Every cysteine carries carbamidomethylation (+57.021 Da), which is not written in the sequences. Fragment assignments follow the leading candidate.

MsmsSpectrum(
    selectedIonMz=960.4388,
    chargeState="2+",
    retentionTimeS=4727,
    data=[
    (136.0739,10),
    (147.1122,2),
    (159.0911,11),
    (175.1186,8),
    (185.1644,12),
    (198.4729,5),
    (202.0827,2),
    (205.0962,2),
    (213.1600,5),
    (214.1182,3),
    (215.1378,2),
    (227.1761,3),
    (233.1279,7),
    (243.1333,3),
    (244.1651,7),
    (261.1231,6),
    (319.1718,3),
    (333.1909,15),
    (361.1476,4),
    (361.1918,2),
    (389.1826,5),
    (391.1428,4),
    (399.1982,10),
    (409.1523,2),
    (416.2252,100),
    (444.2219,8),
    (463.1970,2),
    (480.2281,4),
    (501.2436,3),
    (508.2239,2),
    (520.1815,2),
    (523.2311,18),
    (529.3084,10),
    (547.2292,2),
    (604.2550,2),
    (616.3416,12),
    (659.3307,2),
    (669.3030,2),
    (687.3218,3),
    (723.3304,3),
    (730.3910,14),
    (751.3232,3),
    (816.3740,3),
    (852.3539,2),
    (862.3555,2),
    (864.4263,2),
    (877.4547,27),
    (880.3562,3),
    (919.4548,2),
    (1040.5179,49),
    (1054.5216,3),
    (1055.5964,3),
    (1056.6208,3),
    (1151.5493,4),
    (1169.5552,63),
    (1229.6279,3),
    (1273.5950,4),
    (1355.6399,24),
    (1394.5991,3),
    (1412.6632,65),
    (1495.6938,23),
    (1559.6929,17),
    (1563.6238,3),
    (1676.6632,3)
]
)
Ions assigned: 175.1186 is y1 +R, 319.1718 is y3 +GS, 416.2252 is y4 +P, 529.3084 is y5 +L, 616.3416 is y6 +S, 730.3910 is y7 +N, 877.4547 is y8 +F, 1040.5179 is y9 +Y, 1169.5552 is y10 +E, 1355.6399 is y11 +W, 1412.6632 is y12 +G, 1559.6929 is y13 +M(ox), 205.0962 is b2 +FG, 361.1918 is b4 +GV, 508.2239 is b5 +M(ox), 751.3232 is b7 +GW, 880.3562 is b8 +E, 399.1982 is y4-NH3, 1151.5493 is y10-H2O, 1495.6938 is y13-CH4SO, 444.2219 is b5-CH4SO, 501.2436 is b6-CH4SO, 547.2292 is b6-H2O, 687.3218 is b7-CH4SO, 862.3555 is b8-H2O, 333.1909 is a4, 480.2281 is a5, 723.3304 is a7, 202.0827 is internal NS, 214.1182 is internal GGV, 391.1428 is internal M(ox)GW, 136.0739 is imm. Y, 159.0911 is imm. W
Sequence: FGGVM(ox)GWEYFNSLPGSR
Assignment confidence: high
Modifications: oxidation on M5
Molecular formula: C88H122N22O25S
Theoretical neutral mass: 1918.8672 Da
Precursor error: -2.2 ppm
Intensity explained: 80%
Cleavages seen: 13 of 16
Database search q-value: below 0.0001
Organism: Sordaria macrospora

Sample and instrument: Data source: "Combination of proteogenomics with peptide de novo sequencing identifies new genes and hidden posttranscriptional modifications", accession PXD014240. The analysed material came from Sordaria macrospora. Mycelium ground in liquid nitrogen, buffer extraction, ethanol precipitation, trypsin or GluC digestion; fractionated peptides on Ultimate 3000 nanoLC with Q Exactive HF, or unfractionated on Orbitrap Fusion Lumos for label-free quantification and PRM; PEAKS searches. Sample details: strain: R19027 (wild type); genotype: wild type; genome: PRJNA391581; material: mycelium; time: 7 days; medium: BMM liquid medium; method: trypsin digestion, pH 8. The digest was prepared with trypsin.